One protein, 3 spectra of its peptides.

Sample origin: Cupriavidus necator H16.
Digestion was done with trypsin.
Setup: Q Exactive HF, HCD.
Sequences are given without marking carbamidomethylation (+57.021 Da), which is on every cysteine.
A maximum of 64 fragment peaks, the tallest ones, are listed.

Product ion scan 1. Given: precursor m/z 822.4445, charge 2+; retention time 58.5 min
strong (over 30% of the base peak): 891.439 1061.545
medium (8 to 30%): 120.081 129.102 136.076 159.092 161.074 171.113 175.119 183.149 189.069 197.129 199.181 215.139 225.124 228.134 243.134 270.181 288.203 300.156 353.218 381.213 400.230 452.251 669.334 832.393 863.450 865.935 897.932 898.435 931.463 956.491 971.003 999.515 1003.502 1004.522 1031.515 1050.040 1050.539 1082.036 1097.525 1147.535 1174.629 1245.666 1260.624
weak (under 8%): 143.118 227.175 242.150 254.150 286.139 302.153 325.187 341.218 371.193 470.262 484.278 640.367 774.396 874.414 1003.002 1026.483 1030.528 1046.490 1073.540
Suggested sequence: ELGVALGLPPEMVYR - confident
Annotation:
Imm-Y: 136.076
int LG-CO: 143.118
int LG: 171.113
y1+: 175.119
a2+: 215.139
b2-H2O+: 225.124
int GVA: 228.134
int ALG: 242.150
b2+: 243.134
int LGV: 270.181
b3+: 300.156
int LGVA: 341.218
b4-H2O+: 381.213
b5-H2O+: 452.251
b5+: 470.262
b7+: 640.367
y7-NH3+: 874.414
y7+: 891.439
y8+: 1004.522
y9+: 1061.545
y10+: 1174.629
y11+: 1245.666

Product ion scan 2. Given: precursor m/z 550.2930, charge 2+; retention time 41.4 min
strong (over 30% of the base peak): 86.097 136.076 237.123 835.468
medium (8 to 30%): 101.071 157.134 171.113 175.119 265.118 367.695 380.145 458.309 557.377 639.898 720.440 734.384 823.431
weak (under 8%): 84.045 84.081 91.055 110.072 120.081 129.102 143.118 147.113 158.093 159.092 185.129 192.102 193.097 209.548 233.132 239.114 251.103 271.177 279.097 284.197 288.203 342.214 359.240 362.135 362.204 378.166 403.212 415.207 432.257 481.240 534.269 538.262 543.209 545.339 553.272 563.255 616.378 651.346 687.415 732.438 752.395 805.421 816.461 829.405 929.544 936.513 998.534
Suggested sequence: TYDYVVALR - confident
Annotation:
Imm-L/I: 86.097
Imm-Y: 136.076
int AL-CO: 157.134
y1-NH3+: 158.093
y1+: 175.119
int AL: 185.129
a2+: 237.123
int YD-CO: 251.103
b2+: 265.118
y2-NH3+: 271.177
int YD: 279.097
y2+: 288.203
y3-NH3+: 342.214
y3+: 359.240
b3-H2O+: 362.135
int DYV: 378.166
b3+: 380.145
y4+: 458.309
b4+: 543.209
y5+: 557.377
y6+: 720.440
y7+: 835.468
y8+: 998.534
Likely interfering peptide: AVLEAALGVTR (2+, m/z 550.33): b2+ 171.113, b3+ 284.197, y4+ 432.257, y5+ 545.339, y6+ 616.378, y7+ 687.415, y8+ 816.461, y9+ 929.544

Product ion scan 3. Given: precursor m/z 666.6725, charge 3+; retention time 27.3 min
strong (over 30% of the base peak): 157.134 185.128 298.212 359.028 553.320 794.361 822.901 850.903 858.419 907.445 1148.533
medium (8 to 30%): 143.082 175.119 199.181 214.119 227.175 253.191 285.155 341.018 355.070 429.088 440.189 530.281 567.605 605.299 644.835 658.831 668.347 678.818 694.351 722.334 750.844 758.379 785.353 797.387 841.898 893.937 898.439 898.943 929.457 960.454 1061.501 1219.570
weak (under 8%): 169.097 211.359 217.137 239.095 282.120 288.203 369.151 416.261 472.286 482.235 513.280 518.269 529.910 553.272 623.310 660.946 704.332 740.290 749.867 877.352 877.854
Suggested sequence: AIILSGSHASTYEDHQLR - confident
Annotation:
a2+: 157.134
y1+: 175.119
b2+: 185.128
int II-CO: 199.181
int II: 227.175
int GSH: 282.120
y2+: 288.203
b3+: 298.212
int SGSH: 369.151
y3+: 416.261
y4+: 553.320
y15+++: 567.605
y16+++: 605.299
y5+: 668.347
y11++: 678.818
y12++: 722.334
y13++: 750.844
y14-H2O++: 785.353
y14++: 794.361
y6+: 797.387
y15-H2O++: 841.898
y15++: 850.903
y16-H2O++: 898.439
y16-H2O++ isotope: 898.943
y16++: 907.445
y7+: 960.454
y8+: 1061.501
y9+: 1148.533
y10+: 1219.570

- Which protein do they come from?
  GMP synthase [glutamine-hydrolyzing] (guaA, Q0KA43).

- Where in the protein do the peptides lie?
  AIILSGSHASTYEDHQLR (48-65), ELGVALGLPPEMVYR (381-395), TYDYVVALR (479-487).

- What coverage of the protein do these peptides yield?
  42 of 539 residues; coverage 8%.